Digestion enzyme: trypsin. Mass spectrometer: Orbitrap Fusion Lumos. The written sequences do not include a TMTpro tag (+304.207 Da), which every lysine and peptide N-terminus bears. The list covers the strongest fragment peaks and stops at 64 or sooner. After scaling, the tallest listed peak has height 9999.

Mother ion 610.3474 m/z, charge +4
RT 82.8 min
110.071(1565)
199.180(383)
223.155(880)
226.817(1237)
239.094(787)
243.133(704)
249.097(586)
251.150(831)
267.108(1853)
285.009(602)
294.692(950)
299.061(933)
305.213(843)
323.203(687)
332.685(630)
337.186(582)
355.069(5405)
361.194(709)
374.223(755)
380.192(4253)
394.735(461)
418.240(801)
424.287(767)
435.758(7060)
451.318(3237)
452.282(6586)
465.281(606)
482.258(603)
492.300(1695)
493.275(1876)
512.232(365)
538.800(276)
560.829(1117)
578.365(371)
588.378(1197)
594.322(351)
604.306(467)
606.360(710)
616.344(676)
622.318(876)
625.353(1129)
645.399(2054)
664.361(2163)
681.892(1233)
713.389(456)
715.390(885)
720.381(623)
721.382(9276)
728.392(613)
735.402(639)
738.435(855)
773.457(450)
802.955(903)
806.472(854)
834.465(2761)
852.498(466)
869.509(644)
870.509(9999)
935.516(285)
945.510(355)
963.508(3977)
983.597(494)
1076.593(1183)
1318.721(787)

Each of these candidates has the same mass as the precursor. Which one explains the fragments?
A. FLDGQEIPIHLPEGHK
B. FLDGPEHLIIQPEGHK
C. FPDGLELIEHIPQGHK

FPDGLELIEHIPQGHK, listed as C.

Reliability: confident, 99%
Assigned peaks: Imm-H (110.071) | int(HI-CO) (223.155) | int(LE) (243.133) | int(EH-H2O) (249.097) | int(HI) (251.150) | int(EH) (267.108) | y2++ (294.692) | tag ion (305.213) | y3++ (323.203) | y7+++ (374.223) | int(IEH) (380.192) | a1 (424.287) | y5++ (435.758) | y1 (451.318) | b1 (452.282) | y6++ (492.300) | int(LIEH) (493.275) | int(PDGLE) (512.232) | y7++ (560.829) | y2 (588.378) | y8-H2O++ (616.344) | y8++ (625.353) | y3 (645.399) | b3 (664.361) | y9++ (681.892) | b4 (721.382) | b10++ (728.392) | y10++ (738.435) | y4 (773.457) | y11++ (802.955) | a5 (806.472) | b5 (834.465) | y5 (870.509) | a6 (935.516) | b6 (963.508) | y6 (983.597) | b7 (1076.593) | b9 (1318.721)